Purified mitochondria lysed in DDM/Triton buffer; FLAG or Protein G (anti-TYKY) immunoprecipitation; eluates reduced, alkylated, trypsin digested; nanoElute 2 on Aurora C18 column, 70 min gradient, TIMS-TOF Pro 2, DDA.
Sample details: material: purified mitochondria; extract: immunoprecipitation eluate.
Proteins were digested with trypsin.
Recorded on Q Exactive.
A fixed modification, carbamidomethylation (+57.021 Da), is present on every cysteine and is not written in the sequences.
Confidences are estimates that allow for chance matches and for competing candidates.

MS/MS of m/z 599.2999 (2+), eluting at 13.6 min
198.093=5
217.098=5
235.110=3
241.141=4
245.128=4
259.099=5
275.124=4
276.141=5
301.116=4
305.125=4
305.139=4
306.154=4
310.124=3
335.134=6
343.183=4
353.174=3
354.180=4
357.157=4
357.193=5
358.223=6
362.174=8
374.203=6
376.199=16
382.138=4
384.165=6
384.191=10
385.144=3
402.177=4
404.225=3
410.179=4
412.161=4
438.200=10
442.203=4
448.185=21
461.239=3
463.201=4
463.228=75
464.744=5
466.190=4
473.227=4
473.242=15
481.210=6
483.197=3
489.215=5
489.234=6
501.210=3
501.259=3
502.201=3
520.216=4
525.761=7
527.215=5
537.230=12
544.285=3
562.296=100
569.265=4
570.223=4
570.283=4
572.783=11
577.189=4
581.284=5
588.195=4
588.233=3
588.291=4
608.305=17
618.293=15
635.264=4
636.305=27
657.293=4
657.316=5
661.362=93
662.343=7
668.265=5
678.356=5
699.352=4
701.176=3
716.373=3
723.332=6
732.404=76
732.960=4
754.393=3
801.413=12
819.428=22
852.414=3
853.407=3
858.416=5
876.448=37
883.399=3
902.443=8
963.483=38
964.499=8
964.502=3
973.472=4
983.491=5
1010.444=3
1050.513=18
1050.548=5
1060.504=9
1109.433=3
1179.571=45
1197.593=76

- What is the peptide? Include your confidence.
  AYSGSAMRQAR (fairly high, 85%)

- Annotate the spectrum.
  b2-H2O	217.098
b2	235.110
y3-NH3	357.193
a5	438.200
b5-H2O	448.185
b5	466.190
y9-H2O 2+	473.242
b6	537.230
y5	661.362
b7	668.265
y6	732.404
y7-H2O	801.413
y7	819.428
y8	876.448
y9	963.483

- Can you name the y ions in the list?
  y5, y6, y7, y8 and y9.

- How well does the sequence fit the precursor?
  The calculated m/z comes out at 599.2933, for an error of +11.0 ppm.

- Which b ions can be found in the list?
  b2, b5, b6 and b7.

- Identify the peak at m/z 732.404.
  Assignment for m/z 732.404: y6, i.e. the last 6 residues (AMRQAR), charge 1+.